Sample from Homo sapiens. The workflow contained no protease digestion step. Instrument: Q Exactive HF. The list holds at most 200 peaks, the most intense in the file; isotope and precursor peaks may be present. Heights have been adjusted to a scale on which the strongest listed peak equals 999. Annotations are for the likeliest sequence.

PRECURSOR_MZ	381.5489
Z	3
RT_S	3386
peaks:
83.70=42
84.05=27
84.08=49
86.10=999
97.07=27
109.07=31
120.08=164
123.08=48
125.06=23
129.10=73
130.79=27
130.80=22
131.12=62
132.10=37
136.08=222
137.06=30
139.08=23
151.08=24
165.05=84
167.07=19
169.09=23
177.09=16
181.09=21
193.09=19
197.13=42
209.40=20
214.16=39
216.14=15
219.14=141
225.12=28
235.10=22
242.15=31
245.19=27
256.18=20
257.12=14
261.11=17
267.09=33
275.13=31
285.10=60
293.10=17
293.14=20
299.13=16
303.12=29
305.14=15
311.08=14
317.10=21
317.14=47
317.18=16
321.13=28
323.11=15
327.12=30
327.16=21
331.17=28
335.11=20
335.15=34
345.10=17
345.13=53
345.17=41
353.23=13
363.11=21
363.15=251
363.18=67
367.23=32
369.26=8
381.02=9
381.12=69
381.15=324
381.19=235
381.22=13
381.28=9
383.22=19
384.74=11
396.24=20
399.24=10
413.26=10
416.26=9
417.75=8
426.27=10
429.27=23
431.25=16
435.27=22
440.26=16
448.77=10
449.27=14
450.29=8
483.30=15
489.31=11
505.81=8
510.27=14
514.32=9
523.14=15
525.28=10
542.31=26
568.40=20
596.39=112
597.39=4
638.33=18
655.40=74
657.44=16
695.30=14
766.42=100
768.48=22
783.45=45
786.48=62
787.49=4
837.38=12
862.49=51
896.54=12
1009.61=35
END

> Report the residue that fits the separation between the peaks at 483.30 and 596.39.
They sit 113.09 apart, and that matches leucine or isoleucine (L/I) (residue mass 113.08).

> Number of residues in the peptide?
Peptide length = 9 residues.

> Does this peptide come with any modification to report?
None.

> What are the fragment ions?
84.05	immonium E-H2O
86.10	immonium L/I
120.08	b_2-NH3^2
136.08	immonium Y
242.15	b_4^2
256.18	b_2
367.23	b_6^2
369.26	b_3
483.30	b_4
568.40	a_5
596.39	b_5
597.39	b_5 13C
862.49	b_7

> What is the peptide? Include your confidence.
RVINLHEVY
Match probability: 90%

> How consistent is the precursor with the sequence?
Referenced to the computed m/z of 381.5487, the error is +0.4 ppm.

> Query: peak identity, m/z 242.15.
The ion at m/z 242.15 is b_4^2, corresponding to the first 4 residues (RVIN), charge 2+.

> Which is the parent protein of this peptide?
Serine/threonine-protein kinase 17B (STK17B, O94768), residues 92 to 100.

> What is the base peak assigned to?
For m/z 86.10, the assignment is immonium L/I: the immonium ion of leucine or isoleucine.